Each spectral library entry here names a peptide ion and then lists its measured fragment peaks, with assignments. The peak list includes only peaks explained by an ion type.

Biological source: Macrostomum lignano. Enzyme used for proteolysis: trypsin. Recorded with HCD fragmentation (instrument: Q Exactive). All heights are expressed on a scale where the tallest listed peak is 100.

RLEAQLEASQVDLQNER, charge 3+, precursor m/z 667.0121
101.07|38 = imm(Q); 102.06|44 = imm(E); 175.12|52 = y1; 418.20|20 = y3; 420.73|24 = b7^2; 546.26|28 = y4; 598.33|76 = b5; 659.35|57 = y5;
683.42|19 = a6; 711.42|50 = b6; 774.37|100 = y6; 840.46|61 = b7; 873.44|50 = y7; 911.50|28 = b8; 1088.53|17 = y9; 1126.59|18 = b10
ID confidence: 0.99

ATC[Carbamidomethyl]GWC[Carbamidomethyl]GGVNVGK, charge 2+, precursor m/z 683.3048
129.10|80 = y1-18; 130.09|28 = y1-17; 133.04|92 = imm(C(cam)); 145.10|34 = a2; 147.11|46 = y1; 155.08|19 = b2-18; 159.09|46 = imm(W); 173.09|21 = b2;
186.12|27 = y2-18; 204.13|100 = y2; 214.12|16 = VN internal; 218.06|37 = C[Carbamidomethyl]G internal; 262.09|12 = TC[Carbamidomethyl] internal; 275.08|15 = C[Carbamidomethyl]GG internal; 303.20|31 = y3; 315.11|30 = b3-18;
374.15|11 = C[Carbamidomethyl]GGV internal; 404.14|29 = C[Carbamidomethyl]GW internal; 417.25|33 = y4; 573.33|11 = y6; 630.36|43 = y7; 790.39|44 = y8; 1033.49|19 = y10
ID confidence: 0.99